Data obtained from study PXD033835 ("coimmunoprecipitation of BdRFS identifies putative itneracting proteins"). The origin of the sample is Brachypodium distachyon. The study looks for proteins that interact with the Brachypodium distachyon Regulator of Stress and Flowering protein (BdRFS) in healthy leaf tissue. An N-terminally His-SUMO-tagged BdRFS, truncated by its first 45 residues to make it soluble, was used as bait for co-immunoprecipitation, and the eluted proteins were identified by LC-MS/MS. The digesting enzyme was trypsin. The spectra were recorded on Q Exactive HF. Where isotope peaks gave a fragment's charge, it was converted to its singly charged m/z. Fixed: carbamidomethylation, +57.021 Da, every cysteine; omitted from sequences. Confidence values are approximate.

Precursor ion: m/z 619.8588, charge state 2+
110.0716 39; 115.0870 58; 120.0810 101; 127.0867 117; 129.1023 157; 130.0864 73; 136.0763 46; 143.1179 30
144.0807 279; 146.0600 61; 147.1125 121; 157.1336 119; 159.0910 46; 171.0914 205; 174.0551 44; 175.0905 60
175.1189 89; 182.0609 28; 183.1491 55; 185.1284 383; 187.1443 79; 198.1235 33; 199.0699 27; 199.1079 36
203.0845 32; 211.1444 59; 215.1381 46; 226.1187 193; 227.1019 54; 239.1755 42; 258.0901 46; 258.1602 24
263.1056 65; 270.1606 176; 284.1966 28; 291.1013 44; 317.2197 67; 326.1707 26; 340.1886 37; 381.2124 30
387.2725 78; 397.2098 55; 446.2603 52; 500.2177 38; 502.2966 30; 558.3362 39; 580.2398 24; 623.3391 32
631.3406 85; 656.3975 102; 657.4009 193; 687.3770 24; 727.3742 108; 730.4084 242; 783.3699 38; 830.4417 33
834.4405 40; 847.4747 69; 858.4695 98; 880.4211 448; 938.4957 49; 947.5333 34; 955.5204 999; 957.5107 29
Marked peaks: 157.1336 -> a2 | 175.1189 -> y1 | 185.1284 -> b2 | 284.1966 -> b3 | 387.2725 -> y3 | 502.2966 -> y4 | 631.3406 -> y5 | 730.4084 -> y6 | 834.4405 -> b8-H2O | 858.4695 -> y7 | 938.4957 -> y8-NH3 | 955.5204 -> y8
Match: LAVPQVEDIVR 99%
Modifications: none
Theoretical neutral mass: 1237.7030 Da
Mass error: +0.0 ppm
Backbone bonds with an ion: 8 of 10
Observed mass: 1237.703 Da